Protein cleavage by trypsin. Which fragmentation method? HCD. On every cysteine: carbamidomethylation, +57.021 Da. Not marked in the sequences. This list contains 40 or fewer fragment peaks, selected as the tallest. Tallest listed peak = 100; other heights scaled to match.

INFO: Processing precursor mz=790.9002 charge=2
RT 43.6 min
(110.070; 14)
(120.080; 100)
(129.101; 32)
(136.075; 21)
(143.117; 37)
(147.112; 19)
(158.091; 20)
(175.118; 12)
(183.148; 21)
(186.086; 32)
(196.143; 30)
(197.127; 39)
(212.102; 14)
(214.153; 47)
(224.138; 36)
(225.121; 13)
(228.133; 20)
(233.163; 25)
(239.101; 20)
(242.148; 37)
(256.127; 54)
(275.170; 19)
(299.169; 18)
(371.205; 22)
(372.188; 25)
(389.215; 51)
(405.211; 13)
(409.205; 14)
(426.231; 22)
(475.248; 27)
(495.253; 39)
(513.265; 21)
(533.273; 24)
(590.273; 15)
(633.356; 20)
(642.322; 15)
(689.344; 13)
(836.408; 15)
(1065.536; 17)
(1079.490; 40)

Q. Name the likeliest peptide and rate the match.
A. QLFIGGEFVDAEGAK - 0.99

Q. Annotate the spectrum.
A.
| m/z | ion |
|---|---|
| 120.080 | immonium F |
| 389.215 | b3 |
| 214.153 | a2 |
| 1079.490 | y11 |
| 242.148 | b2 |
| 224.138 | b2-H2O |
| 129.101 | y1-H2O |
| 475.248 | y5 |
| 372.188 | b3-NH3 |
| 371.205 | b3-H2O |
| 228.133 | internal IGG |
| 147.112 | y1 |
| 275.170 | y3 |
| 836.408 | y8 |
| 590.273 | y6 |
| 689.344 | y7 |
| 225.121 | b2-NH3 |

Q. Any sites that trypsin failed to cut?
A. None present.

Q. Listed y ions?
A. y1, y3, y5, y6, y7, y8 and y11.